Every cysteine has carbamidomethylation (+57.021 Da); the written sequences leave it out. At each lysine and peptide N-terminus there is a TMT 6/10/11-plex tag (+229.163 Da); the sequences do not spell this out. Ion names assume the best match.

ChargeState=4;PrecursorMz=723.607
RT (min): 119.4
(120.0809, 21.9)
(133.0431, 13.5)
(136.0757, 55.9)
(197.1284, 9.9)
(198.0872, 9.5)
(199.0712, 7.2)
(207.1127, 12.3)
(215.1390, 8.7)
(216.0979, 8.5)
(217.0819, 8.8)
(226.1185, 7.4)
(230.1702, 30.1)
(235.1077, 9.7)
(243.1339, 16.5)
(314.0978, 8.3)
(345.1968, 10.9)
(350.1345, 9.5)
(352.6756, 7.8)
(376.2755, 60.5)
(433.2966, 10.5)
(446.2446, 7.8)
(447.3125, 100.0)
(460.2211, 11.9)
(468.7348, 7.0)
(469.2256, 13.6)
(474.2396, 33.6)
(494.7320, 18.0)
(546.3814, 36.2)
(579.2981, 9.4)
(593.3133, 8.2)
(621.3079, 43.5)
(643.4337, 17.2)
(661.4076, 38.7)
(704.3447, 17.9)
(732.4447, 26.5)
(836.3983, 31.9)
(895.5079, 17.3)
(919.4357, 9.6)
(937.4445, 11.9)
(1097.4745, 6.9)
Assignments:
376.2755,y1
447.3125,y2
546.3814,y3
661.4076,y4
732.4447,y5
895.5079,y6
345.1968,b1
474.2396,b2
621.3079,b3
836.3983,b5
937.4445,b6
1097.4745,b7
704.3447,b4-H2O
919.4357,b6-H2O
446.2446,a2
593.3133,a3
198.0872,int TN-H2O
199.0712,int SE-H2O
207.1127,int AY-CO
215.1390,int EI-CO
216.0979,int TN
217.0819,int SE
235.1077,int AY
243.1339,int EI
350.1345,int YAD
120.0809,imm(F)
133.0431,imm(C(cam))
136.0757,imm(Y)
230.1702,tag ion
Likeliest peptide: DEFTNTCAADSEIELAYADVAK
Posterior probability: 0.99
Lower-ranked matches: none
Modifications: only the fixed ones; Molecular formula: C119[13C]8H197N27[15N]2O45S; Theoretical neutral mass: 2890.3948 Da; Intensity explained: 85%; From protein: Chloride intracellular channel protein 5 (CLIC5, Q9NZA1); Protein positions: 384-405; Precursor neutral mass: 2890.399 Da; Residues the ladder does not order: T4-N5, A8-A16

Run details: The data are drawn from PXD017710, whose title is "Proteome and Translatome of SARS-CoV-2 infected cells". Sample from Homo sapiens. The proteins had been digested by trypsin. Precursors were fragmented using HCD; instrument: Q Exactive HF.